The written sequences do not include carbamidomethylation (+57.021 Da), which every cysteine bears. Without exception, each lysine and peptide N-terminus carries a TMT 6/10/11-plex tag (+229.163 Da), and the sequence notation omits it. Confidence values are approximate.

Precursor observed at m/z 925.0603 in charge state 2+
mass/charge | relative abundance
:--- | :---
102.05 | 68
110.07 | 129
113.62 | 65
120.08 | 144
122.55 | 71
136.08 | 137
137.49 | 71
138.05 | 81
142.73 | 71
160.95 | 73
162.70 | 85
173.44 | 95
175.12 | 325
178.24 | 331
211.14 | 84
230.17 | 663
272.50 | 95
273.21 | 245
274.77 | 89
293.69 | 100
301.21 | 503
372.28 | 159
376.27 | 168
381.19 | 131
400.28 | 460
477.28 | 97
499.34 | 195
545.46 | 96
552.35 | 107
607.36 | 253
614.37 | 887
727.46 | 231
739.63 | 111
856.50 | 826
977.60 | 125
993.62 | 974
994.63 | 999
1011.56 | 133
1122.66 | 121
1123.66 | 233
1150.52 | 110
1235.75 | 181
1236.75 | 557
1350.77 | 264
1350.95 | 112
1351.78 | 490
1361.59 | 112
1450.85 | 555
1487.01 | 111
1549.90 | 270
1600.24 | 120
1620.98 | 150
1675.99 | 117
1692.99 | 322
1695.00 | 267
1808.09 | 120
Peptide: AVVDLEPPWILVLR
Certainty: confident
Chemical formula: C86[13C]4H146N19[15N]O21; Monoisotopic mass: 1848.1076 Da; Precursor mass error: -0.8 ppm; Cleavages seen: 7 of 13; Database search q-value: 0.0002; Protein: Ig-like domain-containing protein (FCGR2B, A0ABI7XBL7); Residues: 49-62; Taxon: Felis catus; Precursor neutral mass: 1848.106 Da; Order not shown by the fragments: P7-L13
Assignments: 994.63 (y8 isotope), 993.62 (y8), 614.37 (b4), 856.50 (b6), 230.17 (cleaved tag), 301.21 (b1), 400.28 (b2), 175.12 (y1), 1350.77 (y11), 607.36 (PPWIL internal), 273.21 (a1), 727.46 (b5), 499.34 (b3), 1235.75 (y10), 372.28 (a2), 381.19 (PPW internal), 1122.66 (y9), 102.05 (imm(E))

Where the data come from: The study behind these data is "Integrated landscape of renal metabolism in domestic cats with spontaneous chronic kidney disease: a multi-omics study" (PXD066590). Source species: Felis catus. Experimental condition: material: kidney medulla. Digested with trypsin. The mass spectrometer was Orbitrap Fusion Lumos.